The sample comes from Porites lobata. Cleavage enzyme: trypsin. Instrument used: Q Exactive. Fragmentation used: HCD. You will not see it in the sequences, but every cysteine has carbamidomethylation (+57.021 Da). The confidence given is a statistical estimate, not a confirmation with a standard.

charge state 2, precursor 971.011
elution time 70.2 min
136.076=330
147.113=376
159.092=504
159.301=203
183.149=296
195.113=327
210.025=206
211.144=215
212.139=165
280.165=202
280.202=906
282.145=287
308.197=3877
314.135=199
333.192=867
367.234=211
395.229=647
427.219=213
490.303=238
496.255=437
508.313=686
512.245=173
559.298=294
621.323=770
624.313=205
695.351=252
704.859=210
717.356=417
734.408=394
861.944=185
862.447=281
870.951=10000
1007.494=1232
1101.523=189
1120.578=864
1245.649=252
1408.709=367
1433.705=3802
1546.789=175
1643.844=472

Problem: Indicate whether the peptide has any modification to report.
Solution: No.

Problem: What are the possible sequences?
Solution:
1. LSPPIPTDLPSQAQYWK, 99%

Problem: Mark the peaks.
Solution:
m/z 136.076: imm(Y)
m/z 147.113: y1
m/z 159.092: imm(W)
m/z 183.149: internal PI-CO
m/z 195.113: internal PP
m/z 211.144: internal PI
m/z 280.165: b3-H2O
m/z 282.145: internal SPP
m/z 308.197: internal PPI
m/z 314.135: internal PTD
m/z 333.192: y2
m/z 367.234: a4
m/z 395.229: b4
m/z 427.219: internal IPTD
m/z 490.303: b5-H2O
m/z 496.255: y3
m/z 508.313: b5
m/z 512.245: internal PSQAQ
m/z 621.323: internal PPIPTD
m/z 624.313: y4
m/z 695.351: y5
m/z 717.356: y12(2+)
m/z 861.944: y15-H2O(2+)
m/z 862.447: y15-H2O(2+)+i
m/z 870.951: y15(2+)
m/z 1007.494: y8
m/z 1120.578: y9
m/z 1433.705: y12
m/z 1546.789: y13
m/z 1643.844: y14

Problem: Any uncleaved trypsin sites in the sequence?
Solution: No missed cleavages.

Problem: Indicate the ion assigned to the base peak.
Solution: m/z 870.951 corresponds to y15(2+), i.e. the last 15 residues (PPIPTDLPSQAQYWK), charge 2+.